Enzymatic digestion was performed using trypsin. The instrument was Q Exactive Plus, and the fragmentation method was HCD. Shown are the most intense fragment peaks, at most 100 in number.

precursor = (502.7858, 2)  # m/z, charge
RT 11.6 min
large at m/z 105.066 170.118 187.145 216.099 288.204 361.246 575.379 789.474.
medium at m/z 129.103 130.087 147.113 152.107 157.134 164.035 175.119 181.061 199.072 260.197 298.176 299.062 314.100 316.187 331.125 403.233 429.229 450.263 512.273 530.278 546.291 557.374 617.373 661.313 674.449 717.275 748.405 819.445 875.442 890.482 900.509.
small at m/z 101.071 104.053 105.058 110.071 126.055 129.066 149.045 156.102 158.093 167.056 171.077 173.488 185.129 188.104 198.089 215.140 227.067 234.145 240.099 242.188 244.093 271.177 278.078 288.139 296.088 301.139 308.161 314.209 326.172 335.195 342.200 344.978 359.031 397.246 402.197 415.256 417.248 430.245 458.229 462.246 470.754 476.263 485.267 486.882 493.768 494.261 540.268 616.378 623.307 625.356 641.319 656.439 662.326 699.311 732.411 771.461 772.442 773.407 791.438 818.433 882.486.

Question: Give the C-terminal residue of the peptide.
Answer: It is lysine (K).

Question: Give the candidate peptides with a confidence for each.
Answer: SQDVK(+86.04)TLK
Assignment confidence: highly likely
Lower-ranked matches: -

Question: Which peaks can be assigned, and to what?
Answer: 101.071 is imm(Q); 129.103 is y1-H2O; 130.087 is y1-NH3; 147.113 is y1; 188.104 is a2; 198.089 is b2-H2O; 199.072 is b2-NH3; 216.099 is b2; 242.188 is y2-H2O; 260.197 is y2; 314.100 is b3-NH3; 331.125 is b3; 361.246 is y3; 397.246 is VK(+86.04)T-H2O internal; 415.256 is VK(+86.04)T internal; 450.263 is y7-H2O++; 575.379 is y4; 656.439 is y5-H2O; 674.449 is y5; 771.461 is y6-H2O; 772.442 is y6-NH3; 789.474 is y6; 900.509 is y7-NH3

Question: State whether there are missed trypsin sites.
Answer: No site was missed.